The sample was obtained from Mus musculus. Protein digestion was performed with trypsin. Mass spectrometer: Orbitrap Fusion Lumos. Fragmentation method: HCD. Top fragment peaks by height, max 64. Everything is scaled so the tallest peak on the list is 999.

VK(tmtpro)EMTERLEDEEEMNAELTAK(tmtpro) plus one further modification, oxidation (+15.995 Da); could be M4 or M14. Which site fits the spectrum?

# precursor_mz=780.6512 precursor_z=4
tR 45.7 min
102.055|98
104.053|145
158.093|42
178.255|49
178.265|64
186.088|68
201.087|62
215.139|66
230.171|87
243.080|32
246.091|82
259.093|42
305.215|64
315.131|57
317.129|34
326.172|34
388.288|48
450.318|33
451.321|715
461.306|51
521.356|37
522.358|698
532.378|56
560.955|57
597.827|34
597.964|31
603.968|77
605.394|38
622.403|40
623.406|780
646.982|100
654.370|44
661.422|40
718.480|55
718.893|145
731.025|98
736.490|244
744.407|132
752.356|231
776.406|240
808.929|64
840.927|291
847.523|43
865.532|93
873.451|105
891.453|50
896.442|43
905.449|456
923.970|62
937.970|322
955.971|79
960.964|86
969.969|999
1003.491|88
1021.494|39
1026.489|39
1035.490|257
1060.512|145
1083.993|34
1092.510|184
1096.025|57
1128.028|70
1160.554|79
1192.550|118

Checked against b11²⁺ at 840.927, b12²⁺ at 905.449 and b13²⁺ at 969.969: M4 fits, no fit for M14. The peptide is VK(tmtpro)EM(ox)TERLEDEEEMNAELTAK(tmtpro); the site is M4.

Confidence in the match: 99%
Fragment ions: 451.321: y1, 522.358: y2, 623.406: y3, 736.490: y4, 865.532: y5, 532.378: b2, 661.422: b3, 597.827: b7²⁺, 654.370: b8²⁺, 718.893: b9²⁺, 776.406: b10²⁺, 840.927: b11²⁺, 560.955: b11³⁺, 905.449: b12²⁺, 603.968: b12³⁺, 969.969: b13²⁺, 646.982: b13³⁺, 1035.490: b14²⁺, 1092.510: b15²⁺, 1128.028: b16²⁺, 752.356: b16³⁺, 1192.550: b17²⁺, 605.394: y3-H2O, 718.480: y4-H2O, 847.523: y5-H2O, 896.442: b12-H2O²⁺, 960.964: b13-H2O²⁺, 1026.489: b14-H2O²⁺, 1083.993: b15-NH3²⁺, 158.093: internal NA-CO, 186.088: internal NA, 201.087: internal AE, 215.139: internal LT, 246.091: internal MN, 259.093: internal EE, 315.131: internal NAE, 317.129: internal MNA, 102.055: imm(E), 104.053: imm(M), 305.215: cleaved tag